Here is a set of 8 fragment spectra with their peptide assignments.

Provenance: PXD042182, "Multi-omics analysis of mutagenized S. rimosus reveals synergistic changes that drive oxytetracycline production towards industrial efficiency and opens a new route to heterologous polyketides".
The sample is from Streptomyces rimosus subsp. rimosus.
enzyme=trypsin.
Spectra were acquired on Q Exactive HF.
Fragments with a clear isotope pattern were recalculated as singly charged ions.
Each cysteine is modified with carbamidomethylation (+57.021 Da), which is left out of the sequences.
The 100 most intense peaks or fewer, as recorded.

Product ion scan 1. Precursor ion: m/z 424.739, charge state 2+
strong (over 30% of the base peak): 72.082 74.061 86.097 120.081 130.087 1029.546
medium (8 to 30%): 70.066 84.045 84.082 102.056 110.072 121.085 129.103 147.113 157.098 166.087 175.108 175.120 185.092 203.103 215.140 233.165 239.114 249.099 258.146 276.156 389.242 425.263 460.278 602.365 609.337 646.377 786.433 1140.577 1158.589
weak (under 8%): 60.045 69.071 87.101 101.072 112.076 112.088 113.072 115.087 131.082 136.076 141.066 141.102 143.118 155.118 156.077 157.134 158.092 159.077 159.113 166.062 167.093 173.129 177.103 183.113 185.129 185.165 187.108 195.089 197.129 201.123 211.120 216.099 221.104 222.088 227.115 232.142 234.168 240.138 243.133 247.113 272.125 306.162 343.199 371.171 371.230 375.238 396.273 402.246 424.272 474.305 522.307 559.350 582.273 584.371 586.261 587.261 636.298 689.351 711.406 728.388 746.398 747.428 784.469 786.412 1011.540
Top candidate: TTSVALEK, probability 0.99
Source protein: DUF3090 domain-containing protein (SRIMR7_33215, A0ABY3Z9N3) | Precursor neutral mass: 847.463 Da
Assignments: 86.10 imm L/I, 72.08 imm V, 130.09 y1-NH3, 74.06 a1, 646.38 y6, 175.11 a2, 258.15 y2-H2O, 147.11 y1, 129.10 y1-H2O, 203.10 b2, 460.28 y4, 276.16 y2, 84.08 imm K-NH3, 389.24 y3, 185.09 b2-H2O, 102.06 imm E, 84.05 imm E-H2O, 215.14 int. LE-CO, 87.10 imm L/I iso1, 187.11 int. SV, 559.35 y5, 185.13 int. AL, 371.23 y3-H2O, 272.13 b3-H2O, 159.11 int. SV-CO, 243.13 int. LE, 747.43 y7, 157.13 int. AL-CO, 60.05 imm S

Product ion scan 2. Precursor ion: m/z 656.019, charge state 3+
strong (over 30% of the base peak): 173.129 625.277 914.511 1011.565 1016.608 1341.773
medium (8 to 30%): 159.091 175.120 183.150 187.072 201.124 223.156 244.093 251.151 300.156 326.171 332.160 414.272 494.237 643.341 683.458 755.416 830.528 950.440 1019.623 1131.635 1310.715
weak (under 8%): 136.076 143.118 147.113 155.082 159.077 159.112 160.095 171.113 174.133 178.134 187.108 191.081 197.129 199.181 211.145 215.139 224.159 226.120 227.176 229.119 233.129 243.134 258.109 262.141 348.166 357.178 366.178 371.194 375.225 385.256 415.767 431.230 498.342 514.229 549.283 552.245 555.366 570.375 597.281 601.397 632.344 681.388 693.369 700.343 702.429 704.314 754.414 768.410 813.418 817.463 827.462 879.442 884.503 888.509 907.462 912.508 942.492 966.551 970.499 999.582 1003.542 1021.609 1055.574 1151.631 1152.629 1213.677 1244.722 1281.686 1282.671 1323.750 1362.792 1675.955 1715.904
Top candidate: HIDQMPLDWFLRPGLK, probability 0.99
Source protein: Kynurenine formamidase (kynB, A0ABY3YT93) | Precursor neutral mass: 1965.035 Da
Assignments: 625.28 b5, 1016.61 y8, 1341.77 y11, 1131.64 y9, 830.53 y7, 494.24 b4, 223.16 a2, 683.46 y6, 159.09 imm W, 326.17 int. PLD, 251.15 b2, 950.44 b8, 414.27 y4, 147.11 y1, 570.38 y5, 1244.72 y10, 348.17 b3-H2O, 597.28 a5, 357.18 int. IDQ, 1715.90 y14, 366.18 b3, 999.58 y8-NH3, 159.11 y3^2, 224.16 a2 iso1, 704.31 b6-H2O, 160.10 imm W iso1, 415.77 y7^2, 1323.75 y11-H2O

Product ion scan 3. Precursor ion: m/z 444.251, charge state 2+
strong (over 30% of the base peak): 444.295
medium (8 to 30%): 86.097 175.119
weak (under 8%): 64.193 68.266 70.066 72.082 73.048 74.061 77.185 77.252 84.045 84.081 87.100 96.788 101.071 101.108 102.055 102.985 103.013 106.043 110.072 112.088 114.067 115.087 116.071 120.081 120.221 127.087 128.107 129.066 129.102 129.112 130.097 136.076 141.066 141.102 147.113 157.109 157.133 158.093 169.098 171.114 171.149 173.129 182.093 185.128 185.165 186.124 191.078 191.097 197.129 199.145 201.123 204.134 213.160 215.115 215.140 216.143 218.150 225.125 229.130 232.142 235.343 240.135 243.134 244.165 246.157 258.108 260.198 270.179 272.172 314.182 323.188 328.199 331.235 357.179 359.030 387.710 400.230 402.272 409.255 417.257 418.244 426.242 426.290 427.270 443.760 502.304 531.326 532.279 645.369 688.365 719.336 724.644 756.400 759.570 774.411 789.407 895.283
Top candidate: GAEVIATAR, probability 0.95
Source protein: Zinc-type alcohol dehydrogenase-like protein (SRIMR7_20335, A0ABY3Z2K5) | Precursor neutral mass: 886.487 Da
Assignments: 175.12 y1, 86.10 imm L/I, 229.13 y2-NH3, 72.08 imm V, 158.09 y1-NH3, 531.33 y5, 112.09 imm R-NH3, 400.23 y4-H2O, 102.06 imm E, 129.07 b2, 418.24 y4, 258.11 b3, 246.16 y2, 74.06 imm T, 157.11 y1-H2O, 84.05 imm E-H2O, 101.07 a2, 87.10 imm L/I iso1, 357.18 b4

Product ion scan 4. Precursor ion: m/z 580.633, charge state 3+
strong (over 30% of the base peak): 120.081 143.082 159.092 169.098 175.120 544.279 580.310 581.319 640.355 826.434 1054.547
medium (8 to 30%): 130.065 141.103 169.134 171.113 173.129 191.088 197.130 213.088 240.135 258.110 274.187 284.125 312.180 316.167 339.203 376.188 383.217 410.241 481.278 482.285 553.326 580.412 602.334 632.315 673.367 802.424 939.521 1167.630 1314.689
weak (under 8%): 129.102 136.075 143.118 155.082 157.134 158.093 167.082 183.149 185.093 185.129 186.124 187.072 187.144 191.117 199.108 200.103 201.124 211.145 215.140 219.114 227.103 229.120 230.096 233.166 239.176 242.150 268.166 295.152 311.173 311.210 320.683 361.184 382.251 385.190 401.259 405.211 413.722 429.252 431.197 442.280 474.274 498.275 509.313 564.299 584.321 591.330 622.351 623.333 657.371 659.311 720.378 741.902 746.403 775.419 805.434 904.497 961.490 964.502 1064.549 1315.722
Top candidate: AADPAFLDLWSAVAHR, probability 0.99
Source protein: Uncharacterized protein (SRIMR7_26020, A0ABY3Z5L2) | Precursor neutral mass: 1738.877 Da
Assignments: 640.36 y6, 826.43 y7, 1054.55 y9, 159.09 imm W, 143.08 b2, 175.12 y1, 169.10 int. PA, 544.28 int. PAFLD, 120.08 imm F, 482.29 y4, 383.22 y3, 284.13 int. ADP, 939.52 y8, 316.17 int. PAF, 553.33 y5, 1167.63 y10, 258.11 b3, 141.10 int. PA-CO, 312.18 y2, 376.19 int. FLD, 213.09 int. DP, 1314.69 y11, 171.11 int. AV, 185.09 int. DP-CO, 201.12 int. LD-CO, 431.20 int. DPAF, 219.11 int. AF, 242.15 int. AVA, 429.25 int. PAFL, 584.32 y10^2, 187.07 int. AD, 623.33 y6-NH3, 229.12 int. LD, 320.68 y6^2, 622.35 y6-H2O, 143.12 int. AV-CO, 191.12 int. AF-CO, 295.15 y2-NH3, 741.90 y13^2, 405.21 y7-NH3^2, 158.09 y1-NH3, 413.72 y7^2

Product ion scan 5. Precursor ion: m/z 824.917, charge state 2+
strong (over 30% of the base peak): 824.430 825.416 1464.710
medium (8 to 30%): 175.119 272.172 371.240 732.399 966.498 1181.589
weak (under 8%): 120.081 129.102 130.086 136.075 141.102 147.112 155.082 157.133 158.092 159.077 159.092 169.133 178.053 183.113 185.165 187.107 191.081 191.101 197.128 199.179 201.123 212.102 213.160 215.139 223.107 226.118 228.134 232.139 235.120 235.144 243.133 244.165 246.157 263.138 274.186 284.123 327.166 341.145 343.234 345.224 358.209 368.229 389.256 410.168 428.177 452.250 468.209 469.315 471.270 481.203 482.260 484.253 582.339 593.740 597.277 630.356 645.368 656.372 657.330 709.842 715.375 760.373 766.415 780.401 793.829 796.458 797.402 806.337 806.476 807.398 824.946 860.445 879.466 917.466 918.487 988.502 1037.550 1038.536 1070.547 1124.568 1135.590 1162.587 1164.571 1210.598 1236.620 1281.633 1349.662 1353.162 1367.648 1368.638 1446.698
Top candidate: LAPGEGSASFSGGSVVAR, probability 0.99
Source protein: Thioesterase superfamily protein (SRIMR7_26695, A0ABY3Z7H6) | Precursor neutral mass: 1647.819 Da
Assignments: 1464.71 y16, 966.50 y10, 175.12 y1, 1181.59 y13, 732.40 y8, 1446.70 y16-H2O, 879.47 y9, 155.08 int. PG, 284.12 int. PGE, 645.37 y7, 341.15 int. PGEG, 1124.57 y12, 187.11 int. SV, 1367.65 y15, 120.08 imm F, 226.12 int. APG, 246.16 y2, 157.13 a2, 158.09 y1-NH3, 345.22 y3, 159.08 int. SA, 428.18 int. PGEGS, 715.38 y8-NH3, 1164.57 y13-NH3

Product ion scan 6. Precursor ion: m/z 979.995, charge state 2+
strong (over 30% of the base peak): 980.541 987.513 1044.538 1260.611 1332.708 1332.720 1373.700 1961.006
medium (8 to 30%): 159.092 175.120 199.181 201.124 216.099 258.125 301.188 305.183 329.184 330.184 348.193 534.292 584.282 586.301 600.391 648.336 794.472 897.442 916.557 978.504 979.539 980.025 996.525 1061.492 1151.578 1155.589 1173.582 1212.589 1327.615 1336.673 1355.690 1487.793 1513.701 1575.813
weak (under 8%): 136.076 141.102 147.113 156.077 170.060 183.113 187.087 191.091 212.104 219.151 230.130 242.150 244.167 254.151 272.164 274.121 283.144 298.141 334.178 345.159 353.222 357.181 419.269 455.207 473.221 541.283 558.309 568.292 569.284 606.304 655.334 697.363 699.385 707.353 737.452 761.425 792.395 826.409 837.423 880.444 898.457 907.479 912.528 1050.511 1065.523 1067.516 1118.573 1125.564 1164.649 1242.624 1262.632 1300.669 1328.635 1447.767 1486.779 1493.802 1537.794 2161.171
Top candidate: AWSQLLSEGPELNTQSAK, probability 0.99
Source protein: ESX-1 secretion system protein eccB1 (eccB1, A0ABY3YZ22) | Precursor neutral mass: 1957.975 Da
Assignments: 1260.61 y12, 1044.54 y10, 1373.70 y13, 987.51 y9, 1173.58 y11, 258.13 b2, 648.34 y6, 586.30 b5, 329.18 int. SQL, 534.29 y5, 159.09 imm W, 897.44 b8-H2O, 305.18 y3, 1487.79 y14 iso1, 1355.69 y13-H2O, 201.12 y2-NH3, 1486.78 y14, 761.43 y7, 357.18 int. ELN, 345.16 b3, 230.13 a2, 473.22 b4, 147.11 y1, 558.31 a5, 455.21 b4-H2O, 699.39 b6, 568.29 b5-H2O

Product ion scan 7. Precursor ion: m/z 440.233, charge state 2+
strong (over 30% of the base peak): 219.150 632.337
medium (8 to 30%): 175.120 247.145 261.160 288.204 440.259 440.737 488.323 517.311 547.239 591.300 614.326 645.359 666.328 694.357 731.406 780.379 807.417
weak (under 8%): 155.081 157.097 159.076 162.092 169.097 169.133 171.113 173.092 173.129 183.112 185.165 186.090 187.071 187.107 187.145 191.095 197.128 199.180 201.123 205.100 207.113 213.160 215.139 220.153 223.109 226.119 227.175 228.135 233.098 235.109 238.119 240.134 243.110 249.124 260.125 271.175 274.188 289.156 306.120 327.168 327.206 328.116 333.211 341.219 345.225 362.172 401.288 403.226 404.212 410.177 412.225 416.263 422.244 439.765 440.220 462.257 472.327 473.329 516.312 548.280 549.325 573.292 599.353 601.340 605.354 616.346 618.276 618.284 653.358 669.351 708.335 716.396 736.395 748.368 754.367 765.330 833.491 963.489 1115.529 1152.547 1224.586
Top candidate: YAELEVR, probability 0.90
Source protein: Cation/acetate symporter ActP (actP, A0ABY3Z905) | Precursor neutral mass: 878.451 Da
Assignments: 645.36 y5, 175.12 y1, 716.40 y6, 207.11 a2, 516.31 y4, 274.19 y2, 235.11 b2

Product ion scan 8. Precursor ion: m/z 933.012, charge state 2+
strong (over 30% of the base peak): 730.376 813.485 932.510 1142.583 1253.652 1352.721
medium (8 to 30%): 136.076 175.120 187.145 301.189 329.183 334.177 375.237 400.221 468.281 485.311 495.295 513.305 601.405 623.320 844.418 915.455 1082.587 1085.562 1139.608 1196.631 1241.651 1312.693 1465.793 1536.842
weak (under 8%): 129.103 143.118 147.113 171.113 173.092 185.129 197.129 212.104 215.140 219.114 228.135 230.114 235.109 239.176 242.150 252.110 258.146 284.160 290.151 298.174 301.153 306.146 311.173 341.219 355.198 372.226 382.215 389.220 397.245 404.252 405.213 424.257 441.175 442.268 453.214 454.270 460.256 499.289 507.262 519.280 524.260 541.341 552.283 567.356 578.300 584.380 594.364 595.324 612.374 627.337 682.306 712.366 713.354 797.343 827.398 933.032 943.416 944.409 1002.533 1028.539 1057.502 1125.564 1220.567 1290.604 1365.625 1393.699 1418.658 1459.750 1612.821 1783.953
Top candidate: ATGVALVGGGPGDPDLITVR, probability 0.99
Source protein: uroporphyrinogen-III C-methyltransferase (sumT, A0ABY3ZCP1) | Precursor neutral mass: 1864.009 Da
Assignments: 813.49 y7, 1253.65 y13, 1352.72 y14, 1082.59 y10, 1196.63 y12, 601.41 y5, 1465.79 y15, 513.31 b6, 400.22 b5, 1139.61 y11, 329.18 b4, 495.30 b6-H2O, 485.31 a6, 175.12 y1, 301.19 a4, 187.15 int. IT-CO, 1536.84 y16, 375.24 y3, 212.10 b3-H2O, 228.14 int. GVA, 341.22 int. GVAL, 372.23 a5, 215.14 int. IT, 594.36 b7-H2O, 258.15 int. TGV, 171.11 int. VA, 185.13 int. AL, 612.37 b7, 311.17 b4-H2O, 230.11 b3, 584.38 y5-NH3, 143.12 int. VA-CO, 173.09 b2, 197.13 int. IT-H2O